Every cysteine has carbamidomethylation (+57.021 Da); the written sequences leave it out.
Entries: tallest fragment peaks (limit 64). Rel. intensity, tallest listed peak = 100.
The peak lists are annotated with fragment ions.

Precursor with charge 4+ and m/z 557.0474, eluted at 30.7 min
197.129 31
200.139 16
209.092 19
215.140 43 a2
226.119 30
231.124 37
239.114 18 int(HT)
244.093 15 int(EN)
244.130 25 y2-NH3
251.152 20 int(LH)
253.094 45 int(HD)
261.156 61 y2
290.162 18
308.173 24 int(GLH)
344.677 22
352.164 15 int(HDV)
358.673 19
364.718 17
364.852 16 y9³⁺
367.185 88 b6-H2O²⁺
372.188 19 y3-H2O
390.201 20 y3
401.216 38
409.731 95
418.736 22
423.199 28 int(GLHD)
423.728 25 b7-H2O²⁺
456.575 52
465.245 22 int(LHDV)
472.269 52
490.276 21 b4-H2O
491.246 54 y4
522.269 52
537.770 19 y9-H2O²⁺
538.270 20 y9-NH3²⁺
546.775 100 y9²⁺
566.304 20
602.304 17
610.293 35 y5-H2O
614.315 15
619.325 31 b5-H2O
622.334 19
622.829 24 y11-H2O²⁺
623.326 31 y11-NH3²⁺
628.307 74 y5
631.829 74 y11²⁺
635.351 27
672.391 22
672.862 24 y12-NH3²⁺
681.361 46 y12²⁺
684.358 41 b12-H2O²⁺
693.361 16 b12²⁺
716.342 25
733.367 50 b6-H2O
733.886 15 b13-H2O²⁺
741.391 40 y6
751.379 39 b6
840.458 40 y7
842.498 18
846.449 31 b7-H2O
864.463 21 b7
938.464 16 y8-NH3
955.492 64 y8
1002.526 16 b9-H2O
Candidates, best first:
* ELKHENIVGLHDVIHTENK	99%
Elemental formula: C97H157N29O31
Calculated monoisotopic mass: 2224.1600 Da
Precursor mass error: +0.2 ppm
Bond coverage: 11 of 18
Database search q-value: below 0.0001
Protein: Negative regulator of the PHO system (FUG_LOCUS541842, A0A2H3HR99)
Residues: 62-80
Observed mass: 2224.160 Da
Residues the ladder does not order: E1-N6, G9-L10, N18-K19

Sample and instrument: The biological source of the sample is Fusarium graminearum. Conditions of this sample: extract: stress granule-enriched fraction. Digest: trypsin. The mass spectrometer used for acquisition was Q Exactive.